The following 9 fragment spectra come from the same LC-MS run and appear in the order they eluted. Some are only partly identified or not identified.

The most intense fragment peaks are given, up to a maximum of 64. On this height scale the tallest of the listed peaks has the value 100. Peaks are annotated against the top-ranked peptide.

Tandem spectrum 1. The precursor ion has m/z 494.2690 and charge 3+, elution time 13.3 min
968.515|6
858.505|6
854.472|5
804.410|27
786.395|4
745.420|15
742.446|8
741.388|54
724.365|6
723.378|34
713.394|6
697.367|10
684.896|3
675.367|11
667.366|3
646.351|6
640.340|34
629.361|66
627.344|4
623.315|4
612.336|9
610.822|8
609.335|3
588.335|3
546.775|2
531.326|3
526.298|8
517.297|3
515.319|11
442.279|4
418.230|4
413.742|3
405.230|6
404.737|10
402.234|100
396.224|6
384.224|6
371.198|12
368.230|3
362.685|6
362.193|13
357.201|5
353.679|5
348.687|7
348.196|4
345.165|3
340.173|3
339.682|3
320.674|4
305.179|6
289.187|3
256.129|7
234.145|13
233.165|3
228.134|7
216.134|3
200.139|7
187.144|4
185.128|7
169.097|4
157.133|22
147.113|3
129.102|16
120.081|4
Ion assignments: 442.279 y4 | 546.775 y9²⁺ | 610.822 y10²⁺ +K | 667.366 y11²⁺ +L | 233.165 a2 | 120.081 F immonium
Ranked matches:
* FLKEYRSDPVAR: moderate, 70%
Another precursor seems to contribute: KIVDVVSAR [z=2] - 531.326 y5 | 646.351 y6 | 745.420 y7 | 858.505 y8

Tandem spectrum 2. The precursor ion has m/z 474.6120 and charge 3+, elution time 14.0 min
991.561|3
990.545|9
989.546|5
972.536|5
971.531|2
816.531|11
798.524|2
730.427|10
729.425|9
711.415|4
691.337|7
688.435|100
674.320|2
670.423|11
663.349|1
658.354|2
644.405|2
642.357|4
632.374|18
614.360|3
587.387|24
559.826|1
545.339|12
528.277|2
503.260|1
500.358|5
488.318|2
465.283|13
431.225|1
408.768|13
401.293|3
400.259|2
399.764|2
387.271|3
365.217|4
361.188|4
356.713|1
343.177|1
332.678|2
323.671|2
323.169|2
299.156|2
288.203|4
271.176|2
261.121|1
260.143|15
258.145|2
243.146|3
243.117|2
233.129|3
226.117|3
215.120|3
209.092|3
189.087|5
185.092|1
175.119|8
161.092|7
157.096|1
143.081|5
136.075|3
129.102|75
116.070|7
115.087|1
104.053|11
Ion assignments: none
Ranked matches: unassigned
Several fragments fit a peptide of similar m/z: STNKPYPSGTVLR [z=3] - 175.119 y1 | 189.087 b2 | 288.203 y2 | 387.271 y3 | 431.225 b4 | 488.318 y4 | 528.277 b5 | 545.339 y5 | 632.374 y6 | 691.337 b6 | 729.425 y7 | 989.546 y9

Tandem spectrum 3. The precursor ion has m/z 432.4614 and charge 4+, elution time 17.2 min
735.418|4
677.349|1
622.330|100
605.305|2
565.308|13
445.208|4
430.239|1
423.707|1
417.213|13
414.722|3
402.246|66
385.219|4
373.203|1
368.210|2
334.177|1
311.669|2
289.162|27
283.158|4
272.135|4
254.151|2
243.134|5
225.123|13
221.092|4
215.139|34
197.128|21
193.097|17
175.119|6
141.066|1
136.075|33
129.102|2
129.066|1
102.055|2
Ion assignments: none
Ranked matches: unassigned

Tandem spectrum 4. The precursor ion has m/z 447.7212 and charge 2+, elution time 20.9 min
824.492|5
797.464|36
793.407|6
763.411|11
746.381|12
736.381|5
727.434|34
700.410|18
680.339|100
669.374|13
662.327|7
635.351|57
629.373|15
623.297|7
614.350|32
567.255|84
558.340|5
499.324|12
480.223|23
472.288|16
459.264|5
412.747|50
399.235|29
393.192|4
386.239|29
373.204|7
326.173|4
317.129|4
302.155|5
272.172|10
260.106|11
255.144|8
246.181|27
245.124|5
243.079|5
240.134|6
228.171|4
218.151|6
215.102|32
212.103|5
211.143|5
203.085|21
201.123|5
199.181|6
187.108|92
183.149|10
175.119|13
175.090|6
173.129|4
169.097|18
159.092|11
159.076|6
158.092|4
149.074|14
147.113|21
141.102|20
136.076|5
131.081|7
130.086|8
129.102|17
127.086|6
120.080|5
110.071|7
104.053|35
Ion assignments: 175.119 y1 +R | 393.192 y3 +MS | 480.223 y4 +S | 567.255 y5 +S | 680.339 y6 +L | 215.102 b2 +DV | 158.092 y1-NH3 | 245.124 y2-NH3 | 662.327 y6-H2O | 187.108 a2 | 104.053 M immonium
Ranked matches:
* DVLSSMSR: strong, 85%
Another precursor seems to contribute: APLDLPAAK [z=2] - 147.113 y1 | 169.097 b2 | 218.151 y2 | 386.239 y4 | 499.324 y5 | 614.350 y6 | 727.434 y7 | 824.492 y8

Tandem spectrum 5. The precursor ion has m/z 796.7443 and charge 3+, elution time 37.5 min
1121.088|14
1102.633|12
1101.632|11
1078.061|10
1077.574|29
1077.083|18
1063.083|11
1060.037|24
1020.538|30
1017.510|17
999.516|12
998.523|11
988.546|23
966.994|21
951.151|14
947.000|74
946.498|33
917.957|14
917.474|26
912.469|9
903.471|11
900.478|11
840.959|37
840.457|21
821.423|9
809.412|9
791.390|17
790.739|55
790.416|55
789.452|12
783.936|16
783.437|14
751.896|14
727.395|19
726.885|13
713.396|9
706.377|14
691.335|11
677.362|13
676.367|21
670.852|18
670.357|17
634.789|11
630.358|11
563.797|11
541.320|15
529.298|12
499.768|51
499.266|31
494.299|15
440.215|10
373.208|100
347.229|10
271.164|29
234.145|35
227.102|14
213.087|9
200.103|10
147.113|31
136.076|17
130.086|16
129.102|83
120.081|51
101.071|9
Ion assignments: none
Ranked matches: no reliable match

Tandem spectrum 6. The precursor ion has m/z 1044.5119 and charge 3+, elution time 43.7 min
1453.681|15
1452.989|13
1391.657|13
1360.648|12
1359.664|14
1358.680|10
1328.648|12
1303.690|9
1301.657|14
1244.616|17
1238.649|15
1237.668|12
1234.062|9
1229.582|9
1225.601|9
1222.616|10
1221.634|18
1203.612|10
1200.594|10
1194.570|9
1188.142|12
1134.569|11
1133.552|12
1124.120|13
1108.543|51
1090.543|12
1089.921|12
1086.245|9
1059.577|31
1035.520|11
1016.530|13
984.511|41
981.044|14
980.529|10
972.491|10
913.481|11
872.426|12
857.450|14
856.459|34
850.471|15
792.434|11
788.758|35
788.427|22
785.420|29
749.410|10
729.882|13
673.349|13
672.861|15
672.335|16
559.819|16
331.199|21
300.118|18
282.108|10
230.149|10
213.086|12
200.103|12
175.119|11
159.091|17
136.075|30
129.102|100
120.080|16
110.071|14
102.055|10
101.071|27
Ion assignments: none
Ranked matches: unidentified

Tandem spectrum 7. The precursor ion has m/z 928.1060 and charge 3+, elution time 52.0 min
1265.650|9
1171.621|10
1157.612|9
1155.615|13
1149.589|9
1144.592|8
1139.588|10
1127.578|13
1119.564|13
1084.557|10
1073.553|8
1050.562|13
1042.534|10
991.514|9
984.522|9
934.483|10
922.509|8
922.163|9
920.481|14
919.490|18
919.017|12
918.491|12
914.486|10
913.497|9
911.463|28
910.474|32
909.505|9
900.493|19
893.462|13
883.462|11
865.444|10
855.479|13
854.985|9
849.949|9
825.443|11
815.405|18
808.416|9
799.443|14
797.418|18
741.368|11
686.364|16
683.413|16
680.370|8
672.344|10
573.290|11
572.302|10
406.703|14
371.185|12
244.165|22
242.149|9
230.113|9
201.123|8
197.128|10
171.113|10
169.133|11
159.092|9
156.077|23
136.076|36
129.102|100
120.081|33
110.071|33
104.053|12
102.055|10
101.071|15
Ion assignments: none
Ranked matches: unknown

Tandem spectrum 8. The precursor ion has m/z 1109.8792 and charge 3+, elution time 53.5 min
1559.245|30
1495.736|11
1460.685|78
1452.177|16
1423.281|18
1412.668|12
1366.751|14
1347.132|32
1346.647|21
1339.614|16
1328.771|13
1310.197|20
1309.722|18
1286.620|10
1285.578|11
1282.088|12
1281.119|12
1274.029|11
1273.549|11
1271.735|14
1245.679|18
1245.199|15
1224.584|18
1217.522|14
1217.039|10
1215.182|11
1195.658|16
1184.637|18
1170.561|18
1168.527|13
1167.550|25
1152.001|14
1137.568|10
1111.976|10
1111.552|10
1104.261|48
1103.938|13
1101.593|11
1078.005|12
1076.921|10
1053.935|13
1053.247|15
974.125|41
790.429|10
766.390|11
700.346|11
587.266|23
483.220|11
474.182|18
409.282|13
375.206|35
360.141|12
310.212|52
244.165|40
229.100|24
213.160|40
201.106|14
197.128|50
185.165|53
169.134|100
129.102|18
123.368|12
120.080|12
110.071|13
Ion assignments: none
Ranked matches: unassigned

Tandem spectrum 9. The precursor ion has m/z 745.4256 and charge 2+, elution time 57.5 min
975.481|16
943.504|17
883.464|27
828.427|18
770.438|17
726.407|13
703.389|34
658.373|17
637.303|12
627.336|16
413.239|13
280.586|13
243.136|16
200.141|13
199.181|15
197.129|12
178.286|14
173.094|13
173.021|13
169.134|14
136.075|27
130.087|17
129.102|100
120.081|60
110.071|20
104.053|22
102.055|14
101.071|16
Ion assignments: none
Ranked matches: not identified

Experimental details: The sample material stems from Akkermansia muciniphila ATCC BAA-835. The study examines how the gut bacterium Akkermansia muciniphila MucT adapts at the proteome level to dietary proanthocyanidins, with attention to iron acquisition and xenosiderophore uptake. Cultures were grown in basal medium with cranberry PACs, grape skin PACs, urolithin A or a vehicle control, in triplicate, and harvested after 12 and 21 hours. Conditions of this sample: strain: MucT (ATCC BAA-835); material: cells; medium: basal medium; treatment: vehicle control; time: 21 h. Digestion enzyme: trypsin. Instrument: Orbitrap Exploris 480 (fragmentation by HCD).